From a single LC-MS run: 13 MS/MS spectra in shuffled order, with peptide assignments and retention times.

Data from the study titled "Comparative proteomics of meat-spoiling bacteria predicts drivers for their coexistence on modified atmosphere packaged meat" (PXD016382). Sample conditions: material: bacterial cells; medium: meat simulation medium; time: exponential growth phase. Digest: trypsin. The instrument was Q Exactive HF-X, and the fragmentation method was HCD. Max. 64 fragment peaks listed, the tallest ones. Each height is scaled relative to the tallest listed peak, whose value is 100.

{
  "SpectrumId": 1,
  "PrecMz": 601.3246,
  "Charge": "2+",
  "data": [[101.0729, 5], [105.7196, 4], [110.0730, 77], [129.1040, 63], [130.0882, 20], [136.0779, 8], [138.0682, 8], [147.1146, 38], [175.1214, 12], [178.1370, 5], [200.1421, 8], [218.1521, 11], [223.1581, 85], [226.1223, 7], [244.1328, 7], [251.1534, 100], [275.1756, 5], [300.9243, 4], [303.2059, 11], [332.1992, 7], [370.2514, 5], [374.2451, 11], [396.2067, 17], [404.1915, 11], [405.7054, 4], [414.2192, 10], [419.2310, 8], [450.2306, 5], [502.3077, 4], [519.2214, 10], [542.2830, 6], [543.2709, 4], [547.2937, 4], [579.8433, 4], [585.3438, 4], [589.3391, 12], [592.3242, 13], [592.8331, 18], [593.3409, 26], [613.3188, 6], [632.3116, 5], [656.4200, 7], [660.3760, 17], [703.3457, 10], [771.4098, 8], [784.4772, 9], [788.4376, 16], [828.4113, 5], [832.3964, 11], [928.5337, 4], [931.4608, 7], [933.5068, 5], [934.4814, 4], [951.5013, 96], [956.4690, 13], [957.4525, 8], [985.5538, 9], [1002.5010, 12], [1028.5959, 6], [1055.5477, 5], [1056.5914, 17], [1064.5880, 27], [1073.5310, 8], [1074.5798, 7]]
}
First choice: HLYQASQAGVK [probable, 90%]
Ions assigned: 101.0729 -> imm Q | 110.0730 -> imm H | 129.1040 -> y1-H2O | 130.0882 -> y1-NH3 | 136.0779 -> imm Y | 147.1146 -> y1 | 223.1581 -> a2 | 251.1534 -> b2 | 303.2059 -> y3 | 374.2451 -> y4 | 396.2067 -> b3-H2O | 405.7054 -> b7-H2O++ | 414.2192 -> b3 | 450.2306 -> b8++ | 502.3077 -> y5 | 542.2830 -> b4 | 589.3391 -> y6 | 592.3242 -> parent-H2O++ | 613.3188 -> b5 | 660.3760 -> y7 | 771.4098 -> y8-NH3 | 788.4376 -> y8 | 828.4113 -> b7 | 934.4814 -> y9-NH3 | 951.5013 -> y9 | 956.4690 -> b9 | 1055.5477 -> b10 | 1064.5880 -> y10
Probable second peptide in the scan: RLATTIQSGGAK, charge 2, m/z 601.85; its peaks: 218.1521 -> y2 | 275.1756 -> y3 | 332.1992 -> y4 | 419.2310 -> y5 | 547.2937 -> y6 | 656.4200 -> b6 | 784.4772 -> b7 | 928.5337 -> b9 | 933.5068 -> y10 | 985.5538 -> b10 | 1056.5914 -> b11
Retention time: 26.7 min

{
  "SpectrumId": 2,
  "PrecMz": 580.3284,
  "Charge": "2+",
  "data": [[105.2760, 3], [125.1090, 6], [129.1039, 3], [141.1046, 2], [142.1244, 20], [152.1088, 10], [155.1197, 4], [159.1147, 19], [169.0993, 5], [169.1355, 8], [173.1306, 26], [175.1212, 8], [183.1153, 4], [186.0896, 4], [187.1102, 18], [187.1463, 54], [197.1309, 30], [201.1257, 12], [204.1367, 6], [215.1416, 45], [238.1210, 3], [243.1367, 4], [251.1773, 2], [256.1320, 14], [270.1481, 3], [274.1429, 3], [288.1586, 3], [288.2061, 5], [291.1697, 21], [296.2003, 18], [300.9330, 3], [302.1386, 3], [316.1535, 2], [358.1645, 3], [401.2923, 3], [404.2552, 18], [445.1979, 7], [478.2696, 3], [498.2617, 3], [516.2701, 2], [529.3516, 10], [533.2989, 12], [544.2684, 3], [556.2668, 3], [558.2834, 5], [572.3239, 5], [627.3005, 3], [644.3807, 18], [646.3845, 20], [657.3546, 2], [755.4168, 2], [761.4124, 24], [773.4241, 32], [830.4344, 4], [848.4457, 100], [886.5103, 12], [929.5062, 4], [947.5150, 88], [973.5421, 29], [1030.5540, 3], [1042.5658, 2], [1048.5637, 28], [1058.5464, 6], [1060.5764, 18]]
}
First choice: VSSLEDQLLR [confident, 99%]
Ions assigned: 159.1147 -> a2 | 169.0993 -> b2-H2O | 175.1212 -> y1 | 187.1102 -> b2 | 256.1320 -> b3-H2O | 270.1481 -> int SSL-H2O | 274.1429 -> b3 | 288.1586 -> int SSL | 288.2061 -> y2 | 358.1645 -> int LED | 401.2923 -> y3 | 445.1979 -> int SLED | 478.2696 -> y8-H2O++ | 498.2617 -> b5-H2O | 516.2701 -> b5 | 529.3516 -> y4 | 644.3807 -> y5 | 755.4168 -> y6-H2O | 773.4241 -> y6 | 886.5103 -> y7 | 973.5421 -> y8 | 1042.5658 -> y9-H2O | 1060.5764 -> y9
Retention time: 47.8 min

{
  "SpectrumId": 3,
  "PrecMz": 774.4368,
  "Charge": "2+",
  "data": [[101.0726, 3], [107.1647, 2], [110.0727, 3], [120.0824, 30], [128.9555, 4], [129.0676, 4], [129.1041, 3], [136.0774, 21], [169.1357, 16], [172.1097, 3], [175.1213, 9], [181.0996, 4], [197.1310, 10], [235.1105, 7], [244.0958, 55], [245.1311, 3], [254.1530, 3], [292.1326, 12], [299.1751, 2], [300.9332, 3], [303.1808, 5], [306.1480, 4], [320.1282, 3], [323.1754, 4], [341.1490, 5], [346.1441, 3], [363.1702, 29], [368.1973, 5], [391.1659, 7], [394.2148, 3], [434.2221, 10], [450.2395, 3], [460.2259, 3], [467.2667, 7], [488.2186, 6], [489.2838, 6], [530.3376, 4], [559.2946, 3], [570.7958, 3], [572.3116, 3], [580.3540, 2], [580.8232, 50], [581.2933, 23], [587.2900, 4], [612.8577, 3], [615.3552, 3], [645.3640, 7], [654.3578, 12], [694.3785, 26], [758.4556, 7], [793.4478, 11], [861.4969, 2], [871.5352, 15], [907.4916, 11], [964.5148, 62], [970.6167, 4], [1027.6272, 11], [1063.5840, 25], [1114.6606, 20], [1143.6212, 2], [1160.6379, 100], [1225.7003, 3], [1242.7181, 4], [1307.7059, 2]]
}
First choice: AAYQSGVLIDEIIR [confident, 99%]
Ions assigned: 101.0726 -> imm Q | 136.0774 -> imm Y | 175.1213 -> y1 | 306.1480 -> b3 | 530.3376 -> y4 | 612.8577 -> y11-H2O++ | 645.3640 -> y5 | 758.4556 -> y6 | 871.5352 -> y7 | 1027.6272 -> y9 | 1114.6606 -> y10 | 1225.7003 -> y11-NH3 | 1242.7181 -> y11
Retention time: 57.6 min

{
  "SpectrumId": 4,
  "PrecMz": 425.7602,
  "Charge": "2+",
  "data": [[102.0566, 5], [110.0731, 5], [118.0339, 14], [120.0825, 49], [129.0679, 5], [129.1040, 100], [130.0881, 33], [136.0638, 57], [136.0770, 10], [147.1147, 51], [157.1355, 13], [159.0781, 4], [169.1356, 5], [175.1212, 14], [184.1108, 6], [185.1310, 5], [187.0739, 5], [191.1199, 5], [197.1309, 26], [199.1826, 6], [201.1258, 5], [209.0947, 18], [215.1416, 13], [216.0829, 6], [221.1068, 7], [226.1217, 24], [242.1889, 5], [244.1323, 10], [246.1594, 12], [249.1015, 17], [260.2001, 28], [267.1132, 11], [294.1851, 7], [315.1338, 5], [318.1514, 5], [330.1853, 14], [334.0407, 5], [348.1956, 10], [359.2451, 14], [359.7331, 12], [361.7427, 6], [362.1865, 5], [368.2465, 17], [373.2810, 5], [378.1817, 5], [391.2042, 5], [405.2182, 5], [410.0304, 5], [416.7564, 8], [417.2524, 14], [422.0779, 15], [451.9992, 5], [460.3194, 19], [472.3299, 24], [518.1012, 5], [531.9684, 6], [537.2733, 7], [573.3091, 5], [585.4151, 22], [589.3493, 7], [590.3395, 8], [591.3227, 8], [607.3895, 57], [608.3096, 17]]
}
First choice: DKFSILK [confident, 99%]
Ions assigned: 120.0825 -> imm F | 129.1040 -> y1-H2O | 130.0881 -> y1-NH3 | 147.1147 -> y1 | 226.1217 -> b2-H2O | 242.1889 -> y2-H2O | 244.1323 -> b2 | 260.2001 -> y2 | 330.1853 -> int FSI-H2O | 348.1956 -> int FSI | 359.2451 -> y6-H2O++ | 359.7331 -> y6-NH3++ | 368.2465 -> y6++ | 391.2042 -> b3 | 416.7564 -> parent-H2O++ | 460.3194 -> y4 | 573.3091 -> b5-H2O | 591.3227 -> b5 | 607.3895 -> y5
Retention time: 40.3 min

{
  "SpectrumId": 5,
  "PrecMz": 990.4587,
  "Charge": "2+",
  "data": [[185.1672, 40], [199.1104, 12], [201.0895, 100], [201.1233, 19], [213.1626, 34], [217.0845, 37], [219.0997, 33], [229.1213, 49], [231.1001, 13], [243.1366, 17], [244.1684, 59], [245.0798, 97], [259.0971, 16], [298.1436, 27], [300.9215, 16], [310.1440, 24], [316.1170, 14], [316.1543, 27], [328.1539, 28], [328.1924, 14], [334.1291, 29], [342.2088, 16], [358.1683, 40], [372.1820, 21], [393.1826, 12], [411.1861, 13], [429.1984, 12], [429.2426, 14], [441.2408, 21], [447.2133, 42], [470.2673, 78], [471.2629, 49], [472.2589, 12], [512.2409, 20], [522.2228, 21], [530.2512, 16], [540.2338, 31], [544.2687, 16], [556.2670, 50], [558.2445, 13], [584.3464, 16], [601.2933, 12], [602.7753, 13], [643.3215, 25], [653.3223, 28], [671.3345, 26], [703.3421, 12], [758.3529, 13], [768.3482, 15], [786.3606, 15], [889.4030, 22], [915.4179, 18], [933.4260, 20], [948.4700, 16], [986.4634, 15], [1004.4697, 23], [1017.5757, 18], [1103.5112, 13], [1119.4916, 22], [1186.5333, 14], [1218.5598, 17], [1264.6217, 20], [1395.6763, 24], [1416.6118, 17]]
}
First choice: ETPTELDFADVDTVLDEA [probable, 90%]
Ions assigned: 201.0895 -> y2-H2O | 219.0997 -> y2 | 231.1001 -> b2 | 298.1436 -> int VDT-H2O | 310.1440 -> b3-H2O | 316.1170 -> y3-H2O | 316.1543 -> int VDT | 328.1539 -> b3 | 328.1924 -> int VLD | 334.1291 -> y3 | 411.1861 -> b4-H2O | 429.1984 -> b4 | 441.2408 -> int PTEL | 447.2133 -> y4 | 530.2512 -> a5 | 540.2338 -> b5-H2O | 556.2670 -> int PTELD | 558.2445 -> b5 | 653.3223 -> b6-H2O | 671.3345 -> b6 | 703.3421 -> int PTELDF | 768.3482 -> b7-H2O | 786.3606 -> b7 | 915.4179 -> b8-H2O | 933.4260 -> b8 | 986.4634 -> b9-H2O | 1004.4697 -> b9 | 1119.4916 -> b10 | 1218.5598 -> b11 | 1416.6118 -> b13-H2O
Retention time: 64.7 min

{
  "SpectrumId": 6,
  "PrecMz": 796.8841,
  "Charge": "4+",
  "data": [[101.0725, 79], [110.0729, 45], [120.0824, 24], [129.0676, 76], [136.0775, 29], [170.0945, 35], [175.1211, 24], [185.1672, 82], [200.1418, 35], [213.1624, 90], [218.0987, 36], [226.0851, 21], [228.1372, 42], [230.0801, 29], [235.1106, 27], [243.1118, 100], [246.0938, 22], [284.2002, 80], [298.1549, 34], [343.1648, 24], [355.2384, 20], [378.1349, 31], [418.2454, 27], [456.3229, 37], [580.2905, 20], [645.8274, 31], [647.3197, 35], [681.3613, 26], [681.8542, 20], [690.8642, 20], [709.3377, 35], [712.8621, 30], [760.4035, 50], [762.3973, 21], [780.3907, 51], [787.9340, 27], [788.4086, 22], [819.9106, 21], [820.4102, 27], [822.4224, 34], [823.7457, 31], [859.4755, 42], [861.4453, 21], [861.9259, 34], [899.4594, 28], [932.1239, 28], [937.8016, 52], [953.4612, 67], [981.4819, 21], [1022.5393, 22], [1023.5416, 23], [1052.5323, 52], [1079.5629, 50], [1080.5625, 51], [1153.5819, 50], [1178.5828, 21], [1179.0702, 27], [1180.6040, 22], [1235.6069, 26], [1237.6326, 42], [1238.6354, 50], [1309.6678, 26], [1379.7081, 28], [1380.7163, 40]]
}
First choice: GANMDNILNFEKDYPTAHTVMLEQNYR [confident, 99%]
Ions assigned: 101.0725 -> a2 | 110.0729 -> imm H | 120.0824 -> imm F | 129.0676 -> b2 | 136.0775 -> imm Y | 175.1211 -> y1 | 200.1418 -> int NI-CO | 218.0987 -> int NM-CO | 226.0851 -> b3-NH3 | 228.1372 -> int NI | 230.0801 -> int DN | 243.1118 -> b3 | 246.0938 -> int NM | 343.1648 -> int DNI | 580.2905 -> y4 | 645.8274 -> y10++ | 709.3377 -> y5 | 780.3907 -> y13++ | 822.4224 -> y6 | 823.7457 -> y20+++ | 861.4453 -> y21+++ | 861.9259 -> y14++ | 899.4594 -> y22+++ | 937.8016 -> y23+++ | 953.4612 -> y7 | 981.4819 -> y24+++ | 1052.5323 -> y8 | 1153.5819 -> y9 | 1178.5828 -> y19++
Probable second peptide in the scan: IVAAGTGYVLNDGSVR, charge 2, m/z 796.44; its peaks: 213.1624 -> b2 | 284.2002 -> b3 | 355.2384 -> b4 | 418.2454 -> y4 | 647.3197 -> y6 | 760.4035 -> y7 | 859.4755 -> y8 | 1022.5393 -> y9 | 1079.5629 -> y10 | 1180.6040 -> y11 | 1237.6326 -> y12 | 1379.7081 -> y14
Retention time: 54.1 min

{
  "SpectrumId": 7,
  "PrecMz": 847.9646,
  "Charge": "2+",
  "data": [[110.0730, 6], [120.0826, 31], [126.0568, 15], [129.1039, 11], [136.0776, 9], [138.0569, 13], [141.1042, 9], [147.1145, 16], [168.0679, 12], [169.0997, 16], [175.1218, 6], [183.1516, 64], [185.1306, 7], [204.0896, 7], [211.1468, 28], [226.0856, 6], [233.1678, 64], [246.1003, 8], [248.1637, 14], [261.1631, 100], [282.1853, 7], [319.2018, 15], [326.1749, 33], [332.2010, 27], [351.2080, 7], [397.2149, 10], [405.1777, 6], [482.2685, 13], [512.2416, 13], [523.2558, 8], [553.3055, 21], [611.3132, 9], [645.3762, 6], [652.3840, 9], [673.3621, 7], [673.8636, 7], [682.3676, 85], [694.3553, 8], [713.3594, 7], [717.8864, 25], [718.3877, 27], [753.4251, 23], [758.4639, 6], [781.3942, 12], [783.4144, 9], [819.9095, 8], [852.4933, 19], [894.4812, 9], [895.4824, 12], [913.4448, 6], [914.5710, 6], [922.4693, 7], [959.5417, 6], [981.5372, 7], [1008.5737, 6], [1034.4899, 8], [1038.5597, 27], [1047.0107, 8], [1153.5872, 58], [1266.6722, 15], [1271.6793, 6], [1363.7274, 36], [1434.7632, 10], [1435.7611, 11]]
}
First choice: IFAPIDGEVTVAYATK [confident, 99%]
Ions assigned: 120.0826 -> imm F | 129.1039 -> y1-H2O | 136.0776 -> imm Y | 141.1042 -> int AP-CO | 147.1145 -> y1 | 169.0997 -> int AP | 183.1516 -> int PI-CO | 211.1468 -> int PI | 233.1678 -> a2 | 248.1637 -> y2 | 261.1631 -> b2 | 282.1853 -> int API | 319.2018 -> y3 | 326.1749 -> int PID | 332.2010 -> b3 | 397.2149 -> int APID | 482.2685 -> y4 | 512.2416 -> int PIDGE | 553.3055 -> y5 | 611.3132 -> int PIDGEV | 673.3621 -> y13-H2O++ | 673.8636 -> y13-H2O++ isotope | 682.3676 -> y13++ | 717.8864 -> y14++ | 718.3877 -> y14++ isotope | 753.4251 -> y7 | 852.4933 -> y8 | 981.5372 -> y9 | 1038.5597 -> y10 | 1153.5872 -> y11 | 1266.6722 -> y12 | 1363.7274 -> y13 | 1434.7632 -> y14 | 1435.7611 -> y14 isotope
Retention time: 54.0 min

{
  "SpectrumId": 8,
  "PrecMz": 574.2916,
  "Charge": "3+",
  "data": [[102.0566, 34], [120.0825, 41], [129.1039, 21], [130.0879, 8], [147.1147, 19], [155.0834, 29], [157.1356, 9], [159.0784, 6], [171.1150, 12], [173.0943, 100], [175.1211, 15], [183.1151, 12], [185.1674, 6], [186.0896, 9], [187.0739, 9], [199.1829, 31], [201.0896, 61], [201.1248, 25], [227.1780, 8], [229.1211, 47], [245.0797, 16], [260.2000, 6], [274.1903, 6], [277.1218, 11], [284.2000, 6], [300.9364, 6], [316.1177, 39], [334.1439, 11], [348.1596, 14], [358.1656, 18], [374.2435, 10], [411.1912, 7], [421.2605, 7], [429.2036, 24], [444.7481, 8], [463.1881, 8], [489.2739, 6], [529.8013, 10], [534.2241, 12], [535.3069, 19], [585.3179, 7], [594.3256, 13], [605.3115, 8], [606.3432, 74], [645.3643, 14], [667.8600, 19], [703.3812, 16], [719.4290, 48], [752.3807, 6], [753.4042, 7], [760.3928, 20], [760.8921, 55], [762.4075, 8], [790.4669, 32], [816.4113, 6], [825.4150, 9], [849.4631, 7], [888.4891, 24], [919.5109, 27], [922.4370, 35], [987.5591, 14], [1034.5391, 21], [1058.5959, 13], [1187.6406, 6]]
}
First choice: AEDAFEAVKDGVDNLK [confident, 99%]
Ions assigned: 102.0566 -> imm E | 120.0825 -> imm F | 129.1039 -> y1-H2O | 130.0879 -> y1-NH3 | 147.1147 -> y1 | 159.0784 -> int DA-CO | 171.1150 -> int AV | 173.0943 -> a2 | 187.0739 -> int DA | 201.0896 -> b2 | 245.0797 -> int ED | 260.2000 -> y2 | 277.1218 -> int FE | 316.1177 -> b3 | 334.1439 -> int DAF | 348.1596 -> int AFE | 374.2435 -> y3 | 444.7481 -> y8++ | 463.1881 -> int EDAF | 489.2739 -> y4 | 529.8013 -> y10++ | 534.2241 -> b5 | 585.3179 -> y11-H2O++ | 594.3256 -> y11++ | 645.3643 -> y6 | 667.8600 -> y12++ | 703.3812 -> y13++ | 752.3807 -> y14-NH3++ | 760.3928 -> y7 | 760.8921 -> y14++ | 816.4113 -> y15-H2O++ | 825.4150 -> y15++ | 888.4891 -> y8 | 987.5591 -> y9 | 1058.5959 -> y10 | 1187.6406 -> y11
Probable second peptide in the scan: LDEAIANFVR, charge 2, m/z 574.31; its peaks: 175.1211 -> y1 | 229.1211 -> b2 | 274.1903 -> y2 | 358.1656 -> b3 | 421.2605 -> y3 | 429.2036 -> b4 | 535.3069 -> y4 | 606.3432 -> y5 | 719.4290 -> y6 | 790.4669 -> y7 | 919.5109 -> y8 | 1034.5391 -> y9
Retention time: 50.8 min

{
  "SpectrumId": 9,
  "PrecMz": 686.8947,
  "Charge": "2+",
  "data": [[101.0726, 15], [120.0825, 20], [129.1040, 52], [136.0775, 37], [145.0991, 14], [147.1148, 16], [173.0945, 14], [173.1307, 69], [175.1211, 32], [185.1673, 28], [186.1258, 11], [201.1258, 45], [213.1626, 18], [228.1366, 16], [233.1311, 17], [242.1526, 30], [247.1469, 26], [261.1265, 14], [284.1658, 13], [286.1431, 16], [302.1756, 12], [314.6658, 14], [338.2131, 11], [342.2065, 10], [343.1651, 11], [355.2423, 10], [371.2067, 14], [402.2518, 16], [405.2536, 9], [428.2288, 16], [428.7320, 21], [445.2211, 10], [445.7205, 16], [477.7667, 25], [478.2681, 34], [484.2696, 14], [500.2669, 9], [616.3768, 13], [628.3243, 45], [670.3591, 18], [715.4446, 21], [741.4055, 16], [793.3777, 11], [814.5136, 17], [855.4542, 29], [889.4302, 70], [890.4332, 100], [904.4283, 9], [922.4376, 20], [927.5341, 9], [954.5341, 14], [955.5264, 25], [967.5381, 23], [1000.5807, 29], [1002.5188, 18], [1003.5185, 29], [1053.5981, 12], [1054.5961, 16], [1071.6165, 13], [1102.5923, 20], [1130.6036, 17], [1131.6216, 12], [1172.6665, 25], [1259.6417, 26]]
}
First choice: TVTAGEVVADVAIK [confident, 99%]
Ions assigned: 129.1040 -> y1-H2O | 147.1148 -> y1 | 173.1307 -> a2 | 201.1258 -> b2 | 284.1658 -> b3-H2O | 286.1431 -> int GEV | 302.1756 -> b3 | 616.3768 -> y6 | 715.4446 -> y7 | 814.5136 -> y8 | 1000.5807 -> y10 | 1053.5981 -> y11-H2O | 1054.5961 -> y11-NH3 | 1071.6165 -> y11 | 1172.6665 -> y12
Probable second peptide in the scan: RASANQINVVLPYYGYAR, charge 3, m/z 685.71; its peaks: 175.1211 -> y1 | 500.2669 -> b5 | 628.3243 -> b6 | 741.4055 -> b7 | 855.4542 -> b8 | 889.4302 -> y7 | 1002.5188 -> y8
Retention time: 50.8 min

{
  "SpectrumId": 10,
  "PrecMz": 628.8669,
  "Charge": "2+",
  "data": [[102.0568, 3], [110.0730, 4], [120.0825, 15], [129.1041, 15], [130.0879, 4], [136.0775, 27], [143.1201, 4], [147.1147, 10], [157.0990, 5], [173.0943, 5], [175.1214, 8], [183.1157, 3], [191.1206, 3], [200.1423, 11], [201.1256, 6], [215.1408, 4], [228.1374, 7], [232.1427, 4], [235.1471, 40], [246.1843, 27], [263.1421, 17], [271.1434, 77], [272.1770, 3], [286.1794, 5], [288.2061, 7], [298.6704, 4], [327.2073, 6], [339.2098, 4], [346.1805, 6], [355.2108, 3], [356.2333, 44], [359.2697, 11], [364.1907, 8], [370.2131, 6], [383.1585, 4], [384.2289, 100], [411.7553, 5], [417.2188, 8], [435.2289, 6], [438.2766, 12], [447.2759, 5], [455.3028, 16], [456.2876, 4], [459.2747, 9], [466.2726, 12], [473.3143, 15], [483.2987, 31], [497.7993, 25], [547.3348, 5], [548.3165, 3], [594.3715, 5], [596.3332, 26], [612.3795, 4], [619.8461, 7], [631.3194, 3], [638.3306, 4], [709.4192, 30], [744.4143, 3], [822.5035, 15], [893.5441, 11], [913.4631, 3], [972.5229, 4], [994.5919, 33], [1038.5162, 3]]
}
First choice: YVTAILHNIGR [confident, 99%]
Ions assigned: 110.0730 -> imm H | 136.0775 -> imm Y | 175.1214 -> y1 | 232.1427 -> y2 | 235.1471 -> a2 | 263.1421 -> b2 | 286.1794 -> int TAI | 298.6704 -> y5++ | 346.1805 -> b3-H2O | 355.2108 -> y6++ | 364.1907 -> b3 | 411.7553 -> y7++ | 417.2188 -> b4-H2O | 435.2289 -> b4 | 447.2759 -> y8++ | 459.2747 -> y4 | 497.7993 -> y9++ | 547.3348 -> y10++ | 548.3165 -> b5 | 596.3332 -> y5 | 709.4192 -> y6 | 822.5035 -> y7 | 893.5441 -> y8 | 994.5919 -> y9
Retention time: 44.6 min

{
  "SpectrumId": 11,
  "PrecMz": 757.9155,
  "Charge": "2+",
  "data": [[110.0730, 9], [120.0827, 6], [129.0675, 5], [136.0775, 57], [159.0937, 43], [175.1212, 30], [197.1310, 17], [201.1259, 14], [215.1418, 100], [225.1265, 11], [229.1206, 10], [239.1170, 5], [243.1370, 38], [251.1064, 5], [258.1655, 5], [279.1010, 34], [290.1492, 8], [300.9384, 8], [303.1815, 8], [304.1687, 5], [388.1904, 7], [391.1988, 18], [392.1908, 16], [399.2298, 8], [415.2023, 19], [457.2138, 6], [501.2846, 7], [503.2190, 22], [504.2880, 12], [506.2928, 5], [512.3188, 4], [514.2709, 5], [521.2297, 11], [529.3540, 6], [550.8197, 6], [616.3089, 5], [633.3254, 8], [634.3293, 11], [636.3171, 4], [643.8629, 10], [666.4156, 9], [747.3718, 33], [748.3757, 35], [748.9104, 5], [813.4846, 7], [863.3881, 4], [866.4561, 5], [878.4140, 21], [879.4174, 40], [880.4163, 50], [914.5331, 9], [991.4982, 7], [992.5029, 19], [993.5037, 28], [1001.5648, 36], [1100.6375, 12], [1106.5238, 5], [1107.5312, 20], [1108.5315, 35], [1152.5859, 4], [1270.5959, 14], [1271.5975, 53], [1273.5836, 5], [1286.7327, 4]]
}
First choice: DIWVSTFHALAVR [probable, 90%]
Ions assigned: 110.0730 -> imm H | 120.0827 -> imm F | 159.0937 -> imm W | 175.1212 -> y1 | 201.1259 -> a2 | 229.1206 -> b2 | 415.2023 -> b3 | 501.2846 -> y9++ | 512.3188 -> y5-NH3 | 514.2709 -> b4 | 529.3540 -> y5 | 550.8197 -> y10++ | 643.8629 -> y11++ | 666.4156 -> y6 | 748.9104 -> parent-H2O++ | 813.4846 -> y7 | 914.5331 -> y8 | 1001.5648 -> y9 | 1100.6375 -> y10 | 1152.5859 -> b10-H2O | 1286.7327 -> y11
Probable second peptide in the scan: EIYDLMNELTDR, charge 2, m/z 756.37; its peaks: 243.1370 -> b2 | 290.1492 -> y2 | 391.1988 -> y3 | 504.2880 -> y4 | 521.2297 -> b4 | 633.3254 -> y5 | 747.3718 -> y6 | 878.4140 -> y7 | 991.4982 -> y8 | 1106.5238 -> y9
Retention time: 58.4 min

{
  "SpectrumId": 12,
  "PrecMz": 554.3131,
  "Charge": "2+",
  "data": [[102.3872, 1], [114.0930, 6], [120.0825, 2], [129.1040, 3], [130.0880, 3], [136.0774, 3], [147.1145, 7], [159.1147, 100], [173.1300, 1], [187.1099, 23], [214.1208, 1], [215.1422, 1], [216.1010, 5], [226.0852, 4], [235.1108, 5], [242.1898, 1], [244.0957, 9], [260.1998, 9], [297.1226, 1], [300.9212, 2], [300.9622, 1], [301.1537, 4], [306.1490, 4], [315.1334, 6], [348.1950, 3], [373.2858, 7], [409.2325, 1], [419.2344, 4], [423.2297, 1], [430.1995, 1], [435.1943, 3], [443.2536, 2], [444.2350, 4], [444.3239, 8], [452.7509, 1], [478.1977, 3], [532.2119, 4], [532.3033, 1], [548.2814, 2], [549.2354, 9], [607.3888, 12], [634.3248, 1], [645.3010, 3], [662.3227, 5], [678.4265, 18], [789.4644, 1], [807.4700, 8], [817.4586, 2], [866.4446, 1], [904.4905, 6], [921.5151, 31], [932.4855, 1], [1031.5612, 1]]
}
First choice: SVNEAYAILK [confident, 99%]
Ions assigned: 129.1040 -> y1-H2O | 130.0880 -> y1-NH3 | 136.0774 -> imm Y | 147.1145 -> y1 | 159.1147 -> a2 | 187.1099 -> b2 | 214.1208 -> int VN | 216.1010 -> int NE-CO | 226.0852 -> int NE-H2O | 235.1108 -> int AY | 242.1898 -> y2-H2O | 244.0957 -> int NE | 260.1998 -> y2 | 297.1226 -> int NEA-H2O | 301.1537 -> b3 | 306.1490 -> int AYA | 315.1334 -> int NEA | 348.1950 -> int YAI | 373.2858 -> y3 | 419.2344 -> int AYAI | 430.1995 -> b4 | 435.1943 -> int EAYA | 444.3239 -> y4 | 452.7509 -> y8-NH3++ | 478.1977 -> int NEAY | 607.3888 -> y5 | 678.4265 -> y6 | 789.4644 -> y7-H2O | 807.4700 -> y7 | 904.4905 -> y8-NH3 | 921.5151 -> y8
Retention time: 45.9 min

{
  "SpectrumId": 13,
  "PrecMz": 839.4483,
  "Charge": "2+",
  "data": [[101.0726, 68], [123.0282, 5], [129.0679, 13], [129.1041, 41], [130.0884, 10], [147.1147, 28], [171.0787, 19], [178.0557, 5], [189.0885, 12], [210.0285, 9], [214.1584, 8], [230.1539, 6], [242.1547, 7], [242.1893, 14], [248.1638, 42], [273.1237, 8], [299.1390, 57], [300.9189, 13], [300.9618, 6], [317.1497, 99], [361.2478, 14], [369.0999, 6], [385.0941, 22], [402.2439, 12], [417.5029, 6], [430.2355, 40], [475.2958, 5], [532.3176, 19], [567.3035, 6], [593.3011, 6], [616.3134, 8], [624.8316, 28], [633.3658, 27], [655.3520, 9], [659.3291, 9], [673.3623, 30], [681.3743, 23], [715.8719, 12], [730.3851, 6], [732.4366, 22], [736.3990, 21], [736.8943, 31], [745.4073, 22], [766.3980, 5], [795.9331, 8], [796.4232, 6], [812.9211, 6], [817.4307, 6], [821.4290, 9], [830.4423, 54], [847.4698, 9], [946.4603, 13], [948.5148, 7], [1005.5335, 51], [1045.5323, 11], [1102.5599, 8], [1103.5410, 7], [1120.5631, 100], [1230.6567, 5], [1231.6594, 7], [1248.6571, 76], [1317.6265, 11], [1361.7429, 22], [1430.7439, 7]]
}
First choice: STQIKDGTDVTGNLTK [confident, 99%]
Ions assigned: 101.0726 -> imm Q | 129.1041 -> y1-H2O | 130.0884 -> y1-NH3 | 147.1147 -> y1 | 171.0787 -> b2-H2O | 189.0885 -> b2 | 214.1584 -> int QI-CO | 230.1539 -> y2-H2O | 242.1547 -> int QI | 242.1893 -> int IK | 248.1638 -> y2 | 273.1237 -> int TGN | 299.1390 -> b3-H2O | 317.1497 -> b3 | 361.2478 -> y3 | 430.2355 -> b4 | 475.2958 -> y4 | 532.3176 -> y5 | 593.3011 -> b12-H2O++ | 616.3134 -> y12-NH3++ | 624.8316 -> y12++ | 633.3658 -> y6 | 655.3520 -> b6-H2O | 659.3291 -> b13++ | 673.3623 -> b6 | 681.3743 -> y13++ | 715.8719 -> b14++ | 730.3851 -> b7 | 732.4366 -> y7 | 736.3990 -> y14-H2O++ | 736.8943 -> y14-NH3++ | 745.4073 -> y14++ | 766.3980 -> b15++ | 795.9331 -> y15++ | 830.4423 -> parent-H2O++ | 847.4698 -> y8 | 946.4603 -> b9 | 948.5148 -> y9 | 1005.5335 -> y10 | 1045.5323 -> b10 | 1102.5599 -> y11-H2O | 1103.5410 -> y11-NH3 | 1120.5631 -> y11 | 1230.6567 -> y12-H2O | 1231.6594 -> y12-H2O isotope | 1248.6571 -> y12 | 1317.6265 -> b13 | 1361.7429 -> y13 | 1430.7439 -> b14
Retention time: 34.5 min